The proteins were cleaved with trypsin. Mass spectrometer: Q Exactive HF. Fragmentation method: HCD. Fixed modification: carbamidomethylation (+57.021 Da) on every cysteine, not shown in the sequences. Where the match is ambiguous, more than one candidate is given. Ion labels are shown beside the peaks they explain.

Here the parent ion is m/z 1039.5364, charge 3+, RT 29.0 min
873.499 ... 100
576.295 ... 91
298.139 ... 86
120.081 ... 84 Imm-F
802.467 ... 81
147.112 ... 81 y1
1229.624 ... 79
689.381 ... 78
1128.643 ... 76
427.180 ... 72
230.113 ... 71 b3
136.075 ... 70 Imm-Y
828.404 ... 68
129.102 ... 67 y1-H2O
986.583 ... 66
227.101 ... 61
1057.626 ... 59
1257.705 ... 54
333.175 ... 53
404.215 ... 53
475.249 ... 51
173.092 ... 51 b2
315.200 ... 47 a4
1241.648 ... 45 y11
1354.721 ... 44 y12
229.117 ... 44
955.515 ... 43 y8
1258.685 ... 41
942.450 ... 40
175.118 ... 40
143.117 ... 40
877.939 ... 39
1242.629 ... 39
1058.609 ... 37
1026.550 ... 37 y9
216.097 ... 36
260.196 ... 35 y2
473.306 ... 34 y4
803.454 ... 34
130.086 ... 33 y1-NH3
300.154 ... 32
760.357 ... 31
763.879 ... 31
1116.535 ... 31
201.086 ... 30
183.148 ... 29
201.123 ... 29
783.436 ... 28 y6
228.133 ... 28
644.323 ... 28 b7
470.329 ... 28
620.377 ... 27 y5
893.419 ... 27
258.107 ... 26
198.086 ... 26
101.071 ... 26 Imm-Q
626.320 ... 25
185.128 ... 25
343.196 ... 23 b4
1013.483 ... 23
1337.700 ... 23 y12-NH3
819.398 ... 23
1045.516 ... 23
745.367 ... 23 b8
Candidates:
1. TAGISDVTFQTAEQSLILNTATAYFNVLK [near certain]
Chemical formula: C140H222N34O46; Theoretical neutral mass: 3115.6077 Da; Mass error: -6.5 ppm; Matched intensity: 32%; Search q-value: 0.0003; Neutral mass: 3115.587 Da